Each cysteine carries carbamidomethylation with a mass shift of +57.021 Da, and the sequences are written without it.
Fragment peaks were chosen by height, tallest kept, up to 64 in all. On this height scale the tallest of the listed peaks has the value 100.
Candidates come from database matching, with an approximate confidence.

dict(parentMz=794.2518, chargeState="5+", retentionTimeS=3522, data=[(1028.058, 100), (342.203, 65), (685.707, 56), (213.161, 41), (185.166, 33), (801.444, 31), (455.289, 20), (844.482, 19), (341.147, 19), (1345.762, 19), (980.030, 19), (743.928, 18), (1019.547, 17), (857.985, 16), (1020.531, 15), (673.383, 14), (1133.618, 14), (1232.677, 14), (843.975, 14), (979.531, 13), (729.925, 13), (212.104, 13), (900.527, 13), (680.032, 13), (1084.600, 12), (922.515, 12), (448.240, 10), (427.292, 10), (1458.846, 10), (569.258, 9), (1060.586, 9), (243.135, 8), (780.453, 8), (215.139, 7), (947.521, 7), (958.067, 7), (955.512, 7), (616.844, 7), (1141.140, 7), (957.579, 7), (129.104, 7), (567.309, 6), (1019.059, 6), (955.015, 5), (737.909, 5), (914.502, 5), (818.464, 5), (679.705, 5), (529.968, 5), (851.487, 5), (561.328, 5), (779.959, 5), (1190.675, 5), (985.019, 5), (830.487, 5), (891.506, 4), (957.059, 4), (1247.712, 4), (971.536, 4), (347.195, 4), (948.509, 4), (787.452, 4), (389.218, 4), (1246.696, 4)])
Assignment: VLEIPYKGKDLSMIVLLPNEIDGLQKLEEKLTAEK
Reliability: high
Mods: none
Theoretical neutral mass: 3966.2003 Da
Error: +5.6 ppm
Assignments: y3+ at 347.195, y4+ at 448.240, y5+ at 561.328, y7+ at 818.464, y9+ at 1060.586, y13++ at 743.928, y14++ at 801.444, y15++ at 857.985, y16++ at 922.515, y17++ at 979.531, y18++ at 1028.058, y18+++ at 685.707, y19++ at 1084.600, y20++ at 1141.140, y21++ at 1190.675, b2+ at 213.161, b3+ at 342.203, b4+ at 455.289, b8+ at 900.527, b13++ at 737.909, b14+++ at 529.968, b15++ at 843.975, b17++ at 957.059, y1-H2O+ at 129.104, y18-H2O++ at 1019.059, y18-NH3++ at 1019.547, b22-NH3++ at 1232.677, a2+ at 185.166, a4+ at 427.292, int(PN) at 212.104, int(LT) at 215.139, int(LE) at 243.135, int(PNE) at 341.147, int(PYK) at 389.218, int(PNEID) at 569.258, b15++ iso1 at 844.482, y17++ iso1 at 980.030

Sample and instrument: The sample under study is from Homo sapiens. The peptides come from proteins digested with trypsin. Fragment ions were generated by HCD.